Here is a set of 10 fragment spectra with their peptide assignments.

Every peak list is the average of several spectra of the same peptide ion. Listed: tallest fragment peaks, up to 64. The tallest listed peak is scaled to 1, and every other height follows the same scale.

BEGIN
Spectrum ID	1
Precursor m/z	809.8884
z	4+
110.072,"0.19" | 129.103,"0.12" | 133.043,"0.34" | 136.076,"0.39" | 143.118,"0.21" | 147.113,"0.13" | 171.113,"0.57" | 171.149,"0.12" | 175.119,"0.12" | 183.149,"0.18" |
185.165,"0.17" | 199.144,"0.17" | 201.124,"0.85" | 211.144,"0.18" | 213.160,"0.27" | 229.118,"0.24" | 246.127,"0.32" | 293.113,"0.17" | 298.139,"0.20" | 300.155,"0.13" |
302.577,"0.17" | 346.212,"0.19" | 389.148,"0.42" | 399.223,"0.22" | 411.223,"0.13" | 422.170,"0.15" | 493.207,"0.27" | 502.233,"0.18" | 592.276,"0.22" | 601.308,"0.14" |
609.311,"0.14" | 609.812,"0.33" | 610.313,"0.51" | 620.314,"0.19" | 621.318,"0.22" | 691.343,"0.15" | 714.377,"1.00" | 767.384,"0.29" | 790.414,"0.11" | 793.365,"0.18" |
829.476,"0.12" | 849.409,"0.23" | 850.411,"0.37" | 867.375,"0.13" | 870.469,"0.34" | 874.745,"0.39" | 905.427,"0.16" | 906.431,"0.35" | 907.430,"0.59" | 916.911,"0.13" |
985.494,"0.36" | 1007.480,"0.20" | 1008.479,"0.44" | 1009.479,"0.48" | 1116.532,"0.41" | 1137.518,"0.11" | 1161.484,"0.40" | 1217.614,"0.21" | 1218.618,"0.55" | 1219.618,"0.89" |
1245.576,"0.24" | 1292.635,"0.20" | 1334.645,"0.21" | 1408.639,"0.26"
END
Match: DIC[+57.0215]LIPASAHGTNPASAHMSGMQVVVVAC[+57.0215]DK (strong, 90%)
Molecular formula: C135H222N40O44S4
Monoisotopic mass: 3235.5246 Da
Order not fixed by the main ion series: D1-I2, P6-H18, S20-V24, C29-D30
Ion assignments: 110.072 -> imm. H, 129.103 -> y(1)-H2O, 133.043 -> imm. C(cam), 147.113 -> y(1), 201.124 -> a(2), 229.118 -> b(2), 389.148 -> b(3), 422.170 -> y(3), 493.207 -> y(4), 502.233 -> b(4), 592.276 -> y(5), 691.343 -> y(6), 790.414 -> y(7), 849.409 -> b(25)^3+, 874.745 -> y(26)^3+, 907.430 -> b(18)^2+, 1292.635 -> y(12)

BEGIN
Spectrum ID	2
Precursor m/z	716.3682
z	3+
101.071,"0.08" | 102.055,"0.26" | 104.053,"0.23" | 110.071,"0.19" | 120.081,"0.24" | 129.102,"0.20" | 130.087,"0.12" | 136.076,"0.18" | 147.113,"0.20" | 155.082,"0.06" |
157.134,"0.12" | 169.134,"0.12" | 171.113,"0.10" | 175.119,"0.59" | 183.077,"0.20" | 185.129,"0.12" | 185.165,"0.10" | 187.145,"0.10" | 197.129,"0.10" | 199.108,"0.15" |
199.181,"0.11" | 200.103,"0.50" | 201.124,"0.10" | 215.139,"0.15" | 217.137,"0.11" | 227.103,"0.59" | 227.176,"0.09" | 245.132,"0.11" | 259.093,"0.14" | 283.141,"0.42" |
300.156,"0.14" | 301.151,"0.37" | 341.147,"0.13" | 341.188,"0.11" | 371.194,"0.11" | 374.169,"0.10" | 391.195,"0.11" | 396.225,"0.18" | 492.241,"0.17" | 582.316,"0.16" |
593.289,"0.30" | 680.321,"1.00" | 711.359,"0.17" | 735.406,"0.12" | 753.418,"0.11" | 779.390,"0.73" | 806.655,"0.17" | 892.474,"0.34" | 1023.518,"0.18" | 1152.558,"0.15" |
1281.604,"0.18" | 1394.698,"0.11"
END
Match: AQTLPEIIEEMLVSTTSER (very strong, 99%)
Molecular formula: C91H155N23O34S
Monoisotopic mass: 2146.0828 Da
Organism: Escherichia coli
Order not fixed by the main ion series: A1-Q2, L4-I7, S17-E18
Ion assignments: 101.071 -> imm. Q, 102.055 -> imm. E, 104.053 -> imm. M, 175.119 -> y(1), 183.077 -> b(2)-NH3, 187.145 -> TL-CO internal, 197.129 -> TL-H2O internal, 199.108 -> PE-CO internal, 199.181 -> II-CO internal, 200.103 -> b(2), 215.139 -> TL internal, 217.137 -> ML-CO internal, 227.103 -> PE internal, 227.176 -> II internal, 245.132 -> ML internal, 259.093 -> EE internal, 283.141 -> b(3)-H2O, 301.151 -> b(3), 374.169 -> y(3)-NH3, 391.195 -> y(3), 396.225 -> b(4)-H2O, 492.241 -> y(4), 582.316 -> PEIIE internal, 593.289 -> y(5), 680.321 -> y(6), 711.359 -> PEIIEE internal, 735.406 -> b(7)-H2O, 753.418 -> b(7), 779.390 -> y(7), 892.474 -> y(8), 1023.518 -> y(9), 1152.558 -> y(10), 1281.604 -> y(11)

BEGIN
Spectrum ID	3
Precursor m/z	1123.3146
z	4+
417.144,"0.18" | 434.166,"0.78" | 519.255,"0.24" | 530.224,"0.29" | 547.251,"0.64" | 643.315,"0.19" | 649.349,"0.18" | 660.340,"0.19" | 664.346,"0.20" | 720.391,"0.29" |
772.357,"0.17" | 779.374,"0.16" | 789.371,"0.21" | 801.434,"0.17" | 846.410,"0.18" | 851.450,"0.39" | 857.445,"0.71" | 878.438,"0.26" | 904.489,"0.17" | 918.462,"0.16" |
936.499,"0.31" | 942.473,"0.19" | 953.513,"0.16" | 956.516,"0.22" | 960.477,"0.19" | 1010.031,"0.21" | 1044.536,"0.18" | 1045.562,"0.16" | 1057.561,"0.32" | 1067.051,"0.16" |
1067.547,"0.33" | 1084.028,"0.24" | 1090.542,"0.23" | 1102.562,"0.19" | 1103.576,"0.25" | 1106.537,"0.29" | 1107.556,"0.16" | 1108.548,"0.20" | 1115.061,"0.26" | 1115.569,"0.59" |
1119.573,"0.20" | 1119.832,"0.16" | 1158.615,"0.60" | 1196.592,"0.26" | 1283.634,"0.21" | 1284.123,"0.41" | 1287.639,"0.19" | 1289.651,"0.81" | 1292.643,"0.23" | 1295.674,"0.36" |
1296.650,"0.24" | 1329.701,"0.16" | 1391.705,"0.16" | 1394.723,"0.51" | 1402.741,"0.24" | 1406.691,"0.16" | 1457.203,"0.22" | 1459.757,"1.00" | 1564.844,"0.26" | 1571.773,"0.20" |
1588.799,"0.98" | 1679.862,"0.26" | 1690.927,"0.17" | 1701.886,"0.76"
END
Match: DIVSNASC[+57.0215]TTNC[+57.0215]LAPLAKVINDNFGIIEGLMTTVHATTATQK (strong, 90%)
Molecular formula: C191H317N53O65S3
Monoisotopic mass: 4489.2291 Da
Organism: Escherichia coli
Order not fixed by the main ion series: D1-D22, G25-I26, T37-K42
Ion assignments: 434.166 -> DNFG internal, 649.349 -> y(6), 720.391 -> y(7), 851.450 -> y(16)^2+, 857.445 -> y(8), 936.499 -> y(18)^2+, 956.516 -> y(9), 1010.031 -> y(19)^2+, 1057.561 -> y(10), 1067.051 -> y(20)^2+, 1067.547 -> y(20)^2+ M+1, 1115.569 -> y(21)-H2O^2+, 1158.615 -> y(11), 1289.651 -> y(12), 1402.741 -> y(13), 1459.757 -> y(14), 1571.773 -> y(15)-NH3, 1588.799 -> y(15), 1701.886 -> y(16)

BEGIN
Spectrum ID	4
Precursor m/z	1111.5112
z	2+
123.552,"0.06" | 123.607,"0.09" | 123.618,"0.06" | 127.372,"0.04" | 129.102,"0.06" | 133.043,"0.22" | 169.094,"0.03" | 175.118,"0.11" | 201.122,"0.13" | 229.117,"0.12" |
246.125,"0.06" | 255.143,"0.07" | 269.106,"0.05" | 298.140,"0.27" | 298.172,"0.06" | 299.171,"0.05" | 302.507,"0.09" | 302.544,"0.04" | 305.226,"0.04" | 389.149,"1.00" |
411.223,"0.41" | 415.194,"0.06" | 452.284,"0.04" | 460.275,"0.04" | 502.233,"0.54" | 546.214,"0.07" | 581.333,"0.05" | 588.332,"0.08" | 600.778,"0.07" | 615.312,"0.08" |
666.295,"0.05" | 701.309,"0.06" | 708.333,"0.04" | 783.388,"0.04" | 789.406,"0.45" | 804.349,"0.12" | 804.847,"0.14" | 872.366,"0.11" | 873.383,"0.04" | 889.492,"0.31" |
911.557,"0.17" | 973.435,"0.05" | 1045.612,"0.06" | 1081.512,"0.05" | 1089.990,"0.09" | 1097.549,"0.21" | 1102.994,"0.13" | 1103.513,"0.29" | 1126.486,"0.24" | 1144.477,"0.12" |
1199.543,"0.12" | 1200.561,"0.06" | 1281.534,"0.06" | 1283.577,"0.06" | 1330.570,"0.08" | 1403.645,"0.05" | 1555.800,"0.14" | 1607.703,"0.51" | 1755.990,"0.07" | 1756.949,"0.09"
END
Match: DIC[+57.0215]LIPASAHGTNPASAHMAGM (strong, 90%)
Molecular formula: C92H148N28O30S3
Monoisotopic mass: 2221.0078 Da
Organism: Escherichia coli
Order not fixed by the main ion series: D1-I2, P6-A9, G11-N13, P14-A17, H18-M22
Ion assignments: 133.043 -> imm. C(cam), 169.094 -> PA internal, 201.122 -> a(2), 229.117 -> b(2), 269.106 -> HM internal, 389.149 -> b(3), 502.233 -> b(4), 546.214 -> y(5), 615.312 -> b(5), 804.349 -> y(17)^2+, 804.847 -> y(17)^2+ M+1, 872.366 -> y(9), 873.383 -> y(9) M+1, 1102.994 -> precursor-NH3^2+, 1103.513 -> precursor-NH3^2+ M+1, 1144.477 -> y(12), 1281.534 -> y(13), 1607.703 -> y(17)

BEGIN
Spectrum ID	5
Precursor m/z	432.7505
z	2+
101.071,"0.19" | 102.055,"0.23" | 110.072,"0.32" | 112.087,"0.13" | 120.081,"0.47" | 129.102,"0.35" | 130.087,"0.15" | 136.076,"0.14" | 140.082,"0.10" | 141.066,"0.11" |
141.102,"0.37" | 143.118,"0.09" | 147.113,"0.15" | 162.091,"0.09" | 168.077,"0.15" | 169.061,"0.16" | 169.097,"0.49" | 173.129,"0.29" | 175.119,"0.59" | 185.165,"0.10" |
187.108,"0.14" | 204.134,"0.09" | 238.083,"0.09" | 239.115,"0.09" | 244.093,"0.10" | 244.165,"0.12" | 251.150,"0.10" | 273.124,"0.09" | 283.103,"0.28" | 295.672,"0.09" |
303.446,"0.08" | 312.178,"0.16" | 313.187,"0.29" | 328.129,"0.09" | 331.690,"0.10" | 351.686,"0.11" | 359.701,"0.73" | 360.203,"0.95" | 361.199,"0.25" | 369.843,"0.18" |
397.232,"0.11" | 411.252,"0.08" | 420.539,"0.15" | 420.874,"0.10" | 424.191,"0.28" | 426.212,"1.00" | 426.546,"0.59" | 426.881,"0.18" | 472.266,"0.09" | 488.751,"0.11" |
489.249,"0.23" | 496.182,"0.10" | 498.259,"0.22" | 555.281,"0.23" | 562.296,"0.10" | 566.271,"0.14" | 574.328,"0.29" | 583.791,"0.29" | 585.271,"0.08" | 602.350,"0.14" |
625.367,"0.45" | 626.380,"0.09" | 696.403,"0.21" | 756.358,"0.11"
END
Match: APAPAAAAPK (very strong, 99%)
Molecular formula: C39H65N11O11
Monoisotopic mass: 863.4865 Da
Organism: Escherichia coli
Order not fixed by the main ion series: P4-A8
Ion assignments: 129.102 -> y(1)-H2O, 130.087 -> y(1)-NH3, 141.102 -> a(2), 147.113 -> y(1), 169.097 -> b(2), 244.165 -> y(2), 313.187 -> y(7)^2+, 397.232 -> y(9)^2+, 625.367 -> y(7), 626.380 -> y(7) M+1, 696.403 -> y(8)

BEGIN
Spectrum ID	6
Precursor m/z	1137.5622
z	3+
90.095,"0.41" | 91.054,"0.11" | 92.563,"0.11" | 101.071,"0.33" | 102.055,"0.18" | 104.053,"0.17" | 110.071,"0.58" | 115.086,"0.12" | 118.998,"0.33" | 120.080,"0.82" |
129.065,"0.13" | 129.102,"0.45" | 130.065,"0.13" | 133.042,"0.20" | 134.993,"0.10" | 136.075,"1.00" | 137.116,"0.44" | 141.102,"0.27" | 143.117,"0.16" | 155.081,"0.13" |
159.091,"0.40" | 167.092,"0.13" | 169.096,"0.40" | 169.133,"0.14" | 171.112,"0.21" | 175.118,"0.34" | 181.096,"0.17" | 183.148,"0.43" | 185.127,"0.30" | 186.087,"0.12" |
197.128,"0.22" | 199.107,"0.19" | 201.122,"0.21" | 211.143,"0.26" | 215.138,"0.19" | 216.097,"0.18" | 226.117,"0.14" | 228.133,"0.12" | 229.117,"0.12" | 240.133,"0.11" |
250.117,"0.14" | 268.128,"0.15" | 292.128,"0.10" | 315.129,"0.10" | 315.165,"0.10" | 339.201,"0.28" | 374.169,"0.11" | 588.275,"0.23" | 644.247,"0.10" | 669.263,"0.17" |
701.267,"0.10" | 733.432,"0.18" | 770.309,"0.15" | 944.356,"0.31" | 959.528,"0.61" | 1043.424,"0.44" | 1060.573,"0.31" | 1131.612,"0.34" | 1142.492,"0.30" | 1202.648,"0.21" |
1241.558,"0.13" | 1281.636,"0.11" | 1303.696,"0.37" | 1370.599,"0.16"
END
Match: AVMDDHTCAVVVEPIQGEGGVTAATPEFLQGLR (strong, 90%)
Molecular formula: C147H236N40O49S2
Monoisotopic mass: 3409.6646 Da
Organism: Escherichia coli
Order not fixed by the main ion series: A1-V2, M3-H6, C8-A9, P14-V21, P26-E27, F28-L32
Ion assignments: 101.071 -> imm. Q, 102.055 -> imm. E, 104.053 -> imm. M, 110.071 -> imm. H, 120.080 -> imm. F, 143.117 -> a(2), 171.112 -> b(2), 175.118 -> y(1), 315.129 -> QGE internal, 315.165 -> GGVT internal, 339.201 -> PIQ internal, 374.169 -> PEF internal, 669.263 -> b(6), 733.432 -> y(6), 770.309 -> b(7), 944.356 -> b(9), 959.528 -> y(8), 1043.424 -> b(10), 1060.573 -> y(9), 1131.612 -> y(10), 1142.492 -> b(11), 1202.648 -> y(11), 1241.558 -> b(12), 1303.696 -> y(12), 1370.599 -> b(13)

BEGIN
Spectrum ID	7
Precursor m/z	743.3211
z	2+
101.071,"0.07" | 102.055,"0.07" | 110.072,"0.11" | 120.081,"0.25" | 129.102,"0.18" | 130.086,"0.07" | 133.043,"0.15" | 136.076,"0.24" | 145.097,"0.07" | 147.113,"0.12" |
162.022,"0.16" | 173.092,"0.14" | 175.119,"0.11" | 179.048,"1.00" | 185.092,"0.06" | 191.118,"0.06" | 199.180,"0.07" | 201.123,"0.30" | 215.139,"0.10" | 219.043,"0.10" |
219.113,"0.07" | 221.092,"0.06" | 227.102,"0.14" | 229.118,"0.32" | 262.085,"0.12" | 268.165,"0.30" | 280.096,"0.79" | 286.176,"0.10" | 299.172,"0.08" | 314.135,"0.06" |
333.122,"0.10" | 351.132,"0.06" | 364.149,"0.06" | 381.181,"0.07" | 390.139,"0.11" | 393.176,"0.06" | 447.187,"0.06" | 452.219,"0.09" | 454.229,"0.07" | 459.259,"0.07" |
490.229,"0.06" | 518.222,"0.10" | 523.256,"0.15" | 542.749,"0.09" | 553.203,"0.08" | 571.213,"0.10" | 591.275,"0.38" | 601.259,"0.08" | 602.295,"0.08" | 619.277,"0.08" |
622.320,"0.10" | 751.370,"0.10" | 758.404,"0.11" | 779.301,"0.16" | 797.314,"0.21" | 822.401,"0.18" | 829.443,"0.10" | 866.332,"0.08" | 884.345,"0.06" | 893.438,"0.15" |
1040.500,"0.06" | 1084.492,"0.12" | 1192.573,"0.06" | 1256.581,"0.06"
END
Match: ATIANMSPEYGATC[+57.0215] (very strong, 99%)
Molecular formula: C61H96N16O23S2
Monoisotopic mass: 1484.6276 Da
Organism: Escherichia coli
Order not fixed by the main ion series: A1-T2, A4-M6, P8-E9, Y10-G11
Ion assignments: 102.055 -> imm. E, 133.043 -> imm. C(cam), 136.076 -> imm. Y, 145.097 -> a(2), 173.092 -> b(2), 179.048 -> y(1), 185.092 -> SP internal, 215.139 -> TI internal, 221.092 -> YG internal, 227.102 -> PE internal, 262.085 -> y(2)-H2O, 268.165 -> b(3)-H2O, 280.096 -> y(2), 286.176 -> b(3), 299.172 -> IAN internal, 314.135 -> SPE internal, 333.122 -> y(3)-H2O, 351.132 -> y(3), 390.139 -> y(4)-H2O, 393.176 -> YGAT internal, 447.187 -> PEYG internal, 454.229 -> b(5)-NH3, 518.222 -> PEYGA internal, 553.203 -> y(5)-H2O, 571.213 -> y(5), 602.295 -> b(6), 619.277 -> PEYGAT internal, 779.301 -> y(7)-H2O, 797.314 -> y(7), 866.332 -> y(8)-H2O, 884.345 -> y(8)

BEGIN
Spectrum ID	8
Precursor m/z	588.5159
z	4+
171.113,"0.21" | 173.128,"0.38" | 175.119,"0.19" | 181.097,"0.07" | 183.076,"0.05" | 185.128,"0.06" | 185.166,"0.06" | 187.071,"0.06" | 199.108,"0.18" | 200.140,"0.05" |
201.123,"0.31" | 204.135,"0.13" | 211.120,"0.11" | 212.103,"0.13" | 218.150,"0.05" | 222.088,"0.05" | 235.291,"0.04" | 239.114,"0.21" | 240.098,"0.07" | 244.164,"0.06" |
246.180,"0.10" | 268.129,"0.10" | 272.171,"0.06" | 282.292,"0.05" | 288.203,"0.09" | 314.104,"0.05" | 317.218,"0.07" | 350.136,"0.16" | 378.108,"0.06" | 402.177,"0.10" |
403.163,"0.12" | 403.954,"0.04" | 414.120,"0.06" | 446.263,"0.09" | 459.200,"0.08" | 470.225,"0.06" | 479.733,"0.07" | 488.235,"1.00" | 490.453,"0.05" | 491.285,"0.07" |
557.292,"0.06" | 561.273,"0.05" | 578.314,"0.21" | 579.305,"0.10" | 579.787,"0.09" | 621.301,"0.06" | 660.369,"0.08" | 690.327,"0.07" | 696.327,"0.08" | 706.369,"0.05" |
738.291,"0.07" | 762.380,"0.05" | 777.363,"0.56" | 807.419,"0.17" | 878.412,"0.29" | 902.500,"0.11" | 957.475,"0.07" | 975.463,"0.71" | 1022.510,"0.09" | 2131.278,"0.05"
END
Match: APNTPASGAN[+0.9840]GDGSMSQTQSGSTVK (strong, 90%)
Molecular formula: C92H151N29O41S
Monoisotopic mass: 2350.0343 Da
Order not fixed by the main ion series: A1-G8, A9-M15, S16-Q17, G21-T23, V24-K25
Ion assignments: 246.180 -> y(2), 491.285 -> y(5), 578.314 -> y(6), 621.301 -> b(7)-H2O, 696.327 -> b(8), 706.369 -> y(7), 807.419 -> y(8), 1022.510 -> y(10)

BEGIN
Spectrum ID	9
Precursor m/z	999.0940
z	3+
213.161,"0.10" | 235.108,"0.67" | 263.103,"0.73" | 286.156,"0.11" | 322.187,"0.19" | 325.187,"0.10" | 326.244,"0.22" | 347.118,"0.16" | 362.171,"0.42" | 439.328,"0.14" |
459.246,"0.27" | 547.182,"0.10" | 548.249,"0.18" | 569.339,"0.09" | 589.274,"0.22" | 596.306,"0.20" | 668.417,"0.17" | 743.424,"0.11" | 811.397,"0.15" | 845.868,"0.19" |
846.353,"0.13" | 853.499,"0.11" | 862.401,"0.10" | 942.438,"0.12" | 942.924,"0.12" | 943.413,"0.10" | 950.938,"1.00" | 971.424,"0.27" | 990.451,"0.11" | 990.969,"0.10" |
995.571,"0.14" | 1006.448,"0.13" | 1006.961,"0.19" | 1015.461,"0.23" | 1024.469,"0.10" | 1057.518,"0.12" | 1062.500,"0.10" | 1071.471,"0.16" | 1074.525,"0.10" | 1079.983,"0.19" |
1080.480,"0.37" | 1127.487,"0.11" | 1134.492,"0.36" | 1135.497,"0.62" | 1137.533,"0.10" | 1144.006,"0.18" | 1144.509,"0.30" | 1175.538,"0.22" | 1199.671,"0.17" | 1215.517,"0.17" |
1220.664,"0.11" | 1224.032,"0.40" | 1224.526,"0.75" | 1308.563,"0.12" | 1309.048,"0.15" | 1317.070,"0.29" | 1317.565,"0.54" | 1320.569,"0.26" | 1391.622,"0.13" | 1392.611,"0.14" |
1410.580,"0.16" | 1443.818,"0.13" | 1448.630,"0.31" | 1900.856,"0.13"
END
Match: DFVWC[+57.0215]Q[+0.9840]EEPLNQGAWYC[+57.0215]SQHHFR (strong, 95%)
Molecular formula: C134H179N37O39S2
Monoisotopic mass: 2994.2602 Da
Organism: Escherichia coli
Order not fixed by the main ion series: D1-F2, P9-L10, N11-Q12, S18-Q19, F22-R23
Ion assignments: 235.108 -> a(2), 263.103 -> b(2), 286.156 -> VW internal, 322.187 -> y(2), 325.187 -> PLN internal, 347.118 -> WC[+57.0215] internal, 362.171 -> b(3), 459.246 -> y(3), 548.249 -> b(4), 596.306 -> y(4), 811.397 -> y(6), 845.868 -> y(13)^2+, 950.938 -> y(15)^2+, 971.424 -> y(7), 1006.448 -> y(16)-H2O^2+, 1006.961 -> y(16)-H2O^2+ M+1, 1015.461 -> y(16)^2+, 1071.471 -> y(17)-NH3^2+, 1079.983 -> y(17)^2+, 1080.480 -> y(17)^2+ M+1, 1134.492 -> y(8), 1135.497 -> y(18)-H2O^2+, 1144.509 -> y(18)^2+, 1215.517 -> y(19)-H2O^2+, 1224.526 -> y(19)^2+, 1308.563 -> y(20)-H2O^2+, 1309.048 -> y(20)-NH3^2+, 1317.565 -> y(20)^2+, 1320.569 -> y(9), 1391.622 -> y(10), 1392.611 -> y(10) M+1, 1448.630 -> y(11), 1900.856 -> y(15)

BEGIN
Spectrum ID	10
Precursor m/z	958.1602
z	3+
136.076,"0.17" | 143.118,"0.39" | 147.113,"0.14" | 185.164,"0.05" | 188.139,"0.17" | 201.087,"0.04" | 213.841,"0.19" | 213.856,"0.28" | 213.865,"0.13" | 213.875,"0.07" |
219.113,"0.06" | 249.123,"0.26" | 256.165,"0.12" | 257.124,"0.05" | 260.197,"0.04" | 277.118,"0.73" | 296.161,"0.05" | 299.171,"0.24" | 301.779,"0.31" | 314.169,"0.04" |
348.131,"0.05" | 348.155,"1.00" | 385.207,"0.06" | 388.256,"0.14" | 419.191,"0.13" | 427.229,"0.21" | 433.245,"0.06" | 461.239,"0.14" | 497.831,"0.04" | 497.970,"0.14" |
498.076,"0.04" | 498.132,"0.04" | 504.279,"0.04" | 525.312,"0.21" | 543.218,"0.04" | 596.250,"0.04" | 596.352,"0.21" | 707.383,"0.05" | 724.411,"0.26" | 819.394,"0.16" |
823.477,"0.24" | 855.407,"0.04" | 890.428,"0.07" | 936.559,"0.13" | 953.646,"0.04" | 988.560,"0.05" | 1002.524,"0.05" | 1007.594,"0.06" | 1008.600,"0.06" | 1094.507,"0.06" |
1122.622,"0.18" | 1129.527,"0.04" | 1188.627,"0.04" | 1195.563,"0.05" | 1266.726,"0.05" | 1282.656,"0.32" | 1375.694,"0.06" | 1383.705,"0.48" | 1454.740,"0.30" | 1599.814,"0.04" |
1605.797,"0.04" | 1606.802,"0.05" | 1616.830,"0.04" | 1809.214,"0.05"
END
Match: AQ[+0.9840]FVTAPNKFEALATC[+57.0215]DALVQAHGALK (strong, 85%) or AQFVTAPN[+0.9840]KFEALATC[+57.0215]DALVQAHGALK (very weak, 15%)
Molecular formula: C128H202N34O39S
Monoisotopic mass: 2871.4589 Da
Order not fixed by the main ion series: A1-Q2, V4-L13, G24-A25
Ion assignments for the leading candidate: 147.113 -> y(1), 201.087 -> b(2), 249.123 -> Q[+0.9840]F-CO internal, 256.165 -> ALA internal, 260.197 -> y(2), 277.118 -> Q[+0.9840]F internal, 296.161 -> EAL-H2O internal, 299.171 -> VQA internal, 314.169 -> EAL internal, 348.155 -> b(3), 385.207 -> EALA internal, 388.256 -> y(4), 461.239 -> FEAL internal, 525.312 -> y(5), 596.352 -> y(6), 707.383 -> y(7)-NH3, 724.411 -> y(7), 823.477 -> y(8), 936.559 -> y(9), 1007.594 -> y(10), 1008.600 -> y(10) M+1, 1122.622 -> y(11), 1282.656 -> y(12), 1383.705 -> y(13), 1454.740 -> y(14)

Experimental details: Sample species: Escherichia coli. Ion dissociation was performed by HCD.